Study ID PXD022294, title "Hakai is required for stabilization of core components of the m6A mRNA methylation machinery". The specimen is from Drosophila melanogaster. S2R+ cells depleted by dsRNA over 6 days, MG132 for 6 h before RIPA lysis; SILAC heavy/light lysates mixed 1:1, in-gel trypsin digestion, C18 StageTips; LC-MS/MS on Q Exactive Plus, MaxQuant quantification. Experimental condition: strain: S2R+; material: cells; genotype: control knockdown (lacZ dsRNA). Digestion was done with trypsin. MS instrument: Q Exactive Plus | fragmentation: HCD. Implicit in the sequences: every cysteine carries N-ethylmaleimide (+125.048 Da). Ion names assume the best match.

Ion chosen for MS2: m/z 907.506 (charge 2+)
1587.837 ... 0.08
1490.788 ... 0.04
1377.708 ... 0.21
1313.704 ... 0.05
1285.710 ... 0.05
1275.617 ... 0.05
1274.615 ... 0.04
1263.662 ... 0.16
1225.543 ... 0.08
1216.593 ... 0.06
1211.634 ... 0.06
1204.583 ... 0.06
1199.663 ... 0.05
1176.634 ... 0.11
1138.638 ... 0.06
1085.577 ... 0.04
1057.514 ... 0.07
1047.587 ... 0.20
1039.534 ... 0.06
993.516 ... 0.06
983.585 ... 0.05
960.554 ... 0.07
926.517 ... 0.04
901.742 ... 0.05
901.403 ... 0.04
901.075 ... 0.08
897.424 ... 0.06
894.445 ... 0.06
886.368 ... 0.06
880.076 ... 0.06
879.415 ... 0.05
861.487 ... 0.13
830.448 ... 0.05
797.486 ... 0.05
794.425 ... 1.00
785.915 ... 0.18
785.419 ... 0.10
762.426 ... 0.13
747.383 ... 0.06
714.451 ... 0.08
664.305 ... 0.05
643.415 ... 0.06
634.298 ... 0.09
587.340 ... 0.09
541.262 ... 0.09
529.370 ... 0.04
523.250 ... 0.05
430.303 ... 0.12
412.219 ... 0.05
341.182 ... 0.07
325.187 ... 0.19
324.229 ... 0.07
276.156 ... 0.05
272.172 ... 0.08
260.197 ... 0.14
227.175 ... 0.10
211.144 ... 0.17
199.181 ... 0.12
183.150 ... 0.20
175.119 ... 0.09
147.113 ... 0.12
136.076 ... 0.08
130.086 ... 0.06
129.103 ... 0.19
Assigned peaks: 147.113 -> y1 +K, 260.197 -> y2 +L, 430.303 -> y4 +GI, 529.370 -> y5 +V, 643.415 -> y6 +N, 714.451 -> y7 +A, 861.487 -> y8 +M(+15.99), 960.554 -> y9 +V, 1047.587 -> y10 +S, 1176.634 -> y11 +E, 1263.662 -> y12 +S, 1377.708 -> y13 +N, 1490.788 -> y14 +L, 1587.837 -> y15 +P, 794.425 -> y15^2+, 227.175 -> b2 +LL, 324.229 -> b3 +P, 129.103 -> y1-H2O, 130.086 -> y1-NH3, 797.486 -> y8-CH4SO, 983.585 -> y10-CH4SO, 1199.663 -> y12-CH4SO, 1313.704 -> y13-CH4SO, 762.426 -> y15-CH4SO^2+, 785.419 -> y15-H2O^2+, 785.915 -> y15-NH3^2+, 199.181 -> a2, 183.150 -> int(LP-CO), 211.144 -> int(LP), 325.187 -> int(PLN), 412.219 -> int(PLNS), 541.262 -> int(PLNSE)
Shortlist:
* LLPLNSESVM(+15.99)ANVGILK 99%
Modified residues: oxidation on M10
Chemical formula: C80H140N20O25S
Share of listed intensity explained: 69%
Cleavages seen: 14 of 16
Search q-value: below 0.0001
Measured neutral mass: 1812.997 Da